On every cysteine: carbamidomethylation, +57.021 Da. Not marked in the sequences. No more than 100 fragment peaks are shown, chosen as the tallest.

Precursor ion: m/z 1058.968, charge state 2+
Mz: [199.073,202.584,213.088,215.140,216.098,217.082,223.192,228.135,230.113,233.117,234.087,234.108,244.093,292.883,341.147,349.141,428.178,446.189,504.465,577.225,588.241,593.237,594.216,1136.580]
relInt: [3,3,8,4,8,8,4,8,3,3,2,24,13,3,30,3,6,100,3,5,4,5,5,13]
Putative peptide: ENYGFINFVNLDNMPDQS, 0.90
Molecular formula: C93H133N23O32S | Calculated monoisotopic mass: 2115.9208 Da | Intensity explained: 82% | Cleavages seen: 4 of 17 | Measured neutral mass: 2115.921 Da | Residues whose order the peaks leave open: E1-N2, Y3-N13, P15-D16, Q17-S18
Interpreted peaks: 446.189 = y4 | 341.147 = internal-PDQ | 234.108 = y2 | 244.093 = b2 | 213.088 = internal-PD | 228.135 = internal-IN | 216.098 = a2 | 217.082 = y2-NH3 | 428.178 = y4-H2O | 577.225 = y5 | 593.237 = b5-H2O | 594.216 = b5-NH3

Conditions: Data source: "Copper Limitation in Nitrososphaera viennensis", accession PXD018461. Sample species: Nitrososphaera viennensis EN76. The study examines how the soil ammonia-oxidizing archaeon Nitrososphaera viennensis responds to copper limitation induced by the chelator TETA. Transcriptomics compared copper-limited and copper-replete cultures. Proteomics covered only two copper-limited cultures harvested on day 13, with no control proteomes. Sample conditions: strain: EN76; material: cells; treatment: copper limitation (TETA chelator); time: 13 days; extract: TRIzol protein extract. Protease for the digest: trypsin. The mass spectrometer used for acquisition was Q Exactive Plus. Note that fragments of known charge are reported as if singly charged.